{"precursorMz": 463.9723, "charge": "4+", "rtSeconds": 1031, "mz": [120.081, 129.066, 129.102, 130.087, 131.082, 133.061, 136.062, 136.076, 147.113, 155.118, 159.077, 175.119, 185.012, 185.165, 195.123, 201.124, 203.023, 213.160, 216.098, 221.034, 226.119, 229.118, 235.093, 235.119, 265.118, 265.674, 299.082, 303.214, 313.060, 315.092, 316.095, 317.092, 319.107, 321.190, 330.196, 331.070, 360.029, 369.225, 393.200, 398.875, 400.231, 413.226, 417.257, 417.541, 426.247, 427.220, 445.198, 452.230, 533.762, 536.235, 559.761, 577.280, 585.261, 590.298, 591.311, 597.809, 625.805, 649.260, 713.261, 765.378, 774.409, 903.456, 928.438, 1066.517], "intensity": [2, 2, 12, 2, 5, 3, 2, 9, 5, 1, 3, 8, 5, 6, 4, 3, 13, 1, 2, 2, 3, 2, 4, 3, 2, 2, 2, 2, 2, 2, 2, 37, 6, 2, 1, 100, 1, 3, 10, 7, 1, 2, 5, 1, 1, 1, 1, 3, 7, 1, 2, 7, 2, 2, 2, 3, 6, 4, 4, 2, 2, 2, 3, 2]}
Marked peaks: 131.08 [a(2)], 136.08 [imm(Y)], 159.08 [b(2)], 175.12 [y(1)], 413.23 [y(3)], 417.54 [y(10)^3+], 577.28 [y(9)^2+], 585.26 [b(6)-H2O], 625.81 [y(10)^2+], 765.38 [y(6)], 928.44 [y(7)]
Ranked matches:
- SATSQQPPQYSHQTHR (confidence 90%)
Mods: none
Calculated mass: 1851.8612 Da
Precursor mass error: -0.6 ppm
Share of listed intensity explained: 14%
Backbone bonds with an ion: 7 of 15
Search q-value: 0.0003
Organism: Homo sapiens
Order not fixed by the main ion series: S1-A2, T3-Q6, P8-Q9, S11-Q13, T14-H15

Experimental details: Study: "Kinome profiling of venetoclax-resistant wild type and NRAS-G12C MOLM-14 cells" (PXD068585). Taxon: Homo sapiens. The study asks how acute myeloid leukemia cells become resistant to venetoclax and gilteritinib, with RAS pathway stimulation as the suspected cause. Kinome profiling by multiplexed kinase inhibitor bead enrichment compared MOLM-14 cells with wild type or G12C-mutant NRAS, either treatment-naive or venetoclax resistant. Proteins were proteolysed with trypsin. Spectra were acquired by HCD fragmentation; the instrument was Q Exactive HF.